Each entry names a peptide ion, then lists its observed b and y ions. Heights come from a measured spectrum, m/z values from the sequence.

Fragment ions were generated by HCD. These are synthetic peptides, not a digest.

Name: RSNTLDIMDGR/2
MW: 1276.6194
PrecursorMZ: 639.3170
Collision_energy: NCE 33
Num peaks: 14
175.12 90 y1
232.14 999 y2
478.21 10 y4
572.32 40 b5
591.29 350 y5
687.34 500 b6
706.32 50 y6
800.43 90 b7
819.40 30 y7
920.45 30 y8
1034.49 40 y9
1046.49 579 b9
1103.52 30 b10
1121.53 100 y10

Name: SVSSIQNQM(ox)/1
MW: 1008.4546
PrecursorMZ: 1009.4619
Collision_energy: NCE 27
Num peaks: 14
166.05 100 y1
187.11 100 b2
274.14 80 b3
294.11 539 y2
361.17 140 b4
408.15 999 y3
474.26 180 b5
536.21 959 y4
602.31 180 b6
649.30 200 y5
716.36 280 b7
736.33 120 y6
823.36 240 y7
844.42 360 b8

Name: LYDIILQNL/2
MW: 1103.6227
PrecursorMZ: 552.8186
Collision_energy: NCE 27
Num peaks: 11
132.10 569 y1
246.14 559 y2
277.15 250 b2
374.20 190 y3
392.18 949 b3
487.29 250 y4
505.27 999 b4
618.35 949 b5
731.43 270 b6
859.49 140 b7
973.54 210 b8

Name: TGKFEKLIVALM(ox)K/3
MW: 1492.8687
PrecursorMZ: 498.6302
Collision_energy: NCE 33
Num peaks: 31
147.11 120 y1
159.08 140 b2
287.17 140 b3
289.17 40 y5++
294.15 400 y2
345.71 40 y6++
346.19 100 b6++
402.26 20 y7++
402.73 450 b7++
407.23 310 y3
434.24 200 b4
459.28 230 b8++
466.30 60 y8++
478.27 709 y4
508.81 50 b9++
530.83 40 y9++
544.33 80 b10++
563.28 310 b5
577.34 999 y5
600.87 20 b11++
604.36 130 y10++
668.41 50 y11++
674.39 10 b12++
690.42 380 y6
691.38 290 b6
696.92 80 y12++
803.51 90 y7
804.46 320 b7
917.55 60 b8
931.60 20 y8
1087.65 10 b10

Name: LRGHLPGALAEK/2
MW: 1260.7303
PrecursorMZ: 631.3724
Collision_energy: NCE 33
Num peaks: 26
147.11 500 y1
270.19 100 b2
276.16 270 y2
327.21 20 b3
337.71 20 b6++
347.19 430 y3
366.22 240 b7++
401.74 999 b8++
458.28 669 b9++
460.28 140 y4
464.27 180 b4
468.27 20 y9++
493.80 380 b10++
531.31 40 y5
558.32 270 b11++
577.36 879 b5
588.34 70 y6
674.41 40 b6
685.39 589 y7
731.43 80 b7
798.47 70 y8
802.47 380 b8
915.55 300 b9
986.59 410 b10
992.55 90 y10
1115.63 350 b11